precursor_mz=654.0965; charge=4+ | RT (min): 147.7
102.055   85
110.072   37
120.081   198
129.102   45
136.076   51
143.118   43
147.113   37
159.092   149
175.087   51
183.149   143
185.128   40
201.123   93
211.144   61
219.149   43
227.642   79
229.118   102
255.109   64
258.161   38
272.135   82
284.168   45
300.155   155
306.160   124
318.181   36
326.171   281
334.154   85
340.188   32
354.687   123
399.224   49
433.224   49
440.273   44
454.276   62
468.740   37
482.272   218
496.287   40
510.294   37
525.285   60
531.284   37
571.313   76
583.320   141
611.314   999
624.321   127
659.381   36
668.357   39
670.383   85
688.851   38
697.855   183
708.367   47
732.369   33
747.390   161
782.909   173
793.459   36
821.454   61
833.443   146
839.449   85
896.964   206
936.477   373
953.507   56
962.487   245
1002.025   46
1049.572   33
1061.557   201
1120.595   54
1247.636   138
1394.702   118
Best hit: DRPIEPLDLAVFWVEYVMRHK
Estimated confidence: 0.99
Alternatives: none
Mods: none
Formula: C122H185N31O31S
Monoisotopic mass: 2612.3573 Da
Precursor mass error: -0.2 ppm
Intensity explained: 95%
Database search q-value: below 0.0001
Order taken from the database: D1-R2, P3-I4
Ion assignments: imm(E) at 102.055; imm(H) at 110.072; imm(F) at 120.081; y1-H2O at 129.102; imm(Y) at 136.076; y1 at 147.113; imm(W) at 159.092; int PI-CO at 183.149; int LA at 185.128; int LD-CO at 201.123; int PI at 211.144; int LD at 229.118; b2-NH3 at 255.109; b2 at 272.135; y2 at 284.168; int DLA at 300.155; b5++ at 306.160; int AVF at 318.181; int PLD at 326.171; int FW at 334.154; int PIE at 340.188; b6++ at 354.687; int DLAV at 399.224; int VFW at 433.224; y3 at 440.273; a4 at 454.276; b8++ at 468.740; b4 at 482.272; int RPIE at 496.287; int PLDLA at 510.294; b9++ at 525.285; y8++ at 531.284; y4 at 571.313; a5 at 583.320; b5 at 611.314; y9++ at 624.321; y16+++ at 668.357; y5 at 670.383; y10-H2O++ at 688.851; y10++ at 697.855; b6 at 708.367; y11++ at 747.390; y12++ at 782.909; a7 at 793.459; b7 at 821.454; y6 at 833.443; y13++ at 839.449; y14++ at 896.964; b8 at 936.477; y15++ at 953.507; y7 at 962.487; y16++ at 1002.025; b9 at 1049.572; y8 at 1061.557; b10 at 1120.595; y9 at 1247.636; y10 at 1394.702

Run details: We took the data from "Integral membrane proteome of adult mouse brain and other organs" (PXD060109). Biological source: Mus musculus. Cleaved with trypsin.